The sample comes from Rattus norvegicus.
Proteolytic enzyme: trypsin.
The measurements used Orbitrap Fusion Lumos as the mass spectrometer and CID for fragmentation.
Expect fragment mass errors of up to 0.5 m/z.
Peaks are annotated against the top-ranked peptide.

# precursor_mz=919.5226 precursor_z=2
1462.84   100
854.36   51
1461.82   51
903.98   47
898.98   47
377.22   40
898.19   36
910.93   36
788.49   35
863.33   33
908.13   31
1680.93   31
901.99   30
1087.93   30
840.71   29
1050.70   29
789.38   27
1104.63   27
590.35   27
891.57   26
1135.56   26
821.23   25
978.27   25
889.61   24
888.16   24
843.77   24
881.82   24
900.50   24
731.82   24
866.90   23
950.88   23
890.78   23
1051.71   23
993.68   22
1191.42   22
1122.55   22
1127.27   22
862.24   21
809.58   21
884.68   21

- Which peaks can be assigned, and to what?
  {"y3 +TK[TMT6plex]L": 590.35, "y7": 1050.70, "y11": 1461.82, "y11²⁺": 731.82, "b1 +[TMT6plex]-F": 377.22, "b5": 788.49, "b8 +FAE": 1135.56, "b11²⁺ +ITK[TMT6plex]": 854.36, "prec-H2O²⁺": 910.93, "y7 M+1": 1051.71}

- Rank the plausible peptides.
  [TMT6plex]-FPNAEFAEITK[TMT6plex]L (0.99)

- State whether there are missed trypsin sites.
  Missed sites: 1, after K11.